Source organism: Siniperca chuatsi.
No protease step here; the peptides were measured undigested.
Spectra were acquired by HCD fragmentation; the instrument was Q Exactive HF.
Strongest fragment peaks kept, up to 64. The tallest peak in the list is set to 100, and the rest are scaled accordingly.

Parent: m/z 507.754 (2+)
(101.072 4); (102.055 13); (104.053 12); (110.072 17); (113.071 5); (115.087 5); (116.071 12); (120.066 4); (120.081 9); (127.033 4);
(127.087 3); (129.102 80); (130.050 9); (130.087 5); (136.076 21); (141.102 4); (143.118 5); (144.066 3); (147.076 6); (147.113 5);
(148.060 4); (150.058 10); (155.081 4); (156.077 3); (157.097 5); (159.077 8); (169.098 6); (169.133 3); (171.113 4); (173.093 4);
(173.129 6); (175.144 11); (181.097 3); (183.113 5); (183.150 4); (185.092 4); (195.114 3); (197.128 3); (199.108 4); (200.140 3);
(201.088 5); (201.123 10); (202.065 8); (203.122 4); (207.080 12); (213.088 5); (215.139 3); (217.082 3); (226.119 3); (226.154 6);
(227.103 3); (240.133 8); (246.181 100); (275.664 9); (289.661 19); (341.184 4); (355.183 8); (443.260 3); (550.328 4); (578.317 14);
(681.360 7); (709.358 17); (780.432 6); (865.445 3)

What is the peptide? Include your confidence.
* RHQGVMVGM (confidence 95%)

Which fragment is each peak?
* 101.072 = immonium Q
* 104.053 = immonium M
* 110.072 = immonium H
* 150.058 = y1
* 207.080 = y2
* 289.661 = b5^2
* 355.183 = b6^2
* 578.317 = b5
* 681.360 = a6
* 709.358 = b6
* 865.445 = b8

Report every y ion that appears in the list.
y1 and y2.

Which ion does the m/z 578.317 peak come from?
The ion observed at m/z 578.317 is b5. It represents the first 5 residues (RHQGV), charge 1+.